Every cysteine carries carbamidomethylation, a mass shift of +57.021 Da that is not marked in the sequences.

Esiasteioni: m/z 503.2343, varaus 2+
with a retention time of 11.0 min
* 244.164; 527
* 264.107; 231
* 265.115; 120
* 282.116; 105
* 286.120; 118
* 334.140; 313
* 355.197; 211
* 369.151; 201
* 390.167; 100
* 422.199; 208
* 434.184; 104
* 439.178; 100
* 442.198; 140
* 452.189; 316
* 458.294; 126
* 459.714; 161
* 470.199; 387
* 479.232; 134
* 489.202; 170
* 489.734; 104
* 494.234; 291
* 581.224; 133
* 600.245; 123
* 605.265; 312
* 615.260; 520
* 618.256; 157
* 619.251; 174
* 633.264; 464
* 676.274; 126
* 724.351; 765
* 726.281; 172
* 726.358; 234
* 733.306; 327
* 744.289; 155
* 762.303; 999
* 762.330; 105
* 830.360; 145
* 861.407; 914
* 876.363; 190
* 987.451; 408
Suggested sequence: SGHSTYQ[Deamidated]PK - 0.99
Modified residues: deamidation on Q7
Chemical formula: C43H64N12O16
Precursor mass error: -2.3 ppm
Bond coverage: 7 of 8
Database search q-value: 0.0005
Source protein: Cytochrome b (CCNA_00506, A0A0H3C607)
Measured neutral mass: 1004.454 Da
Marked peaks: y2 244.164, b3-18 264.107, b3 282.116, y3-18 355.197, b4 369.151, int(YQ[Deamidated]P) 390.167, y7-18^2 422.199, b5-18 452.189, y8^2 459.714, b5 470.199, p-18^2 494.234, a6 605.265, b6 633.264, y6 724.351, b7-18 744.289, b7 762.303, y7 861.407

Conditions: The sample was obtained from Caulobacter vibrioides NA1000. The study examines how Caulobacter vibrioides delivers copper to its aa3-type and cbb3-type cytochrome c oxidases, including the roles of the FixI ATPase, the PccA chaperone, CtaG and the outer membrane receptor TccA. Label-free proteomics compared whole-cell proteomes of wild type and Cu-trafficking or oxidase mutants, and of cells grown aerobically or microaerobically in PYE medium. Recorded for this sample: strain: NA1000; material: whole cells. The proteins were cleaved with trypsin. The experiment used timsTOF Pro as its mass spectrometer.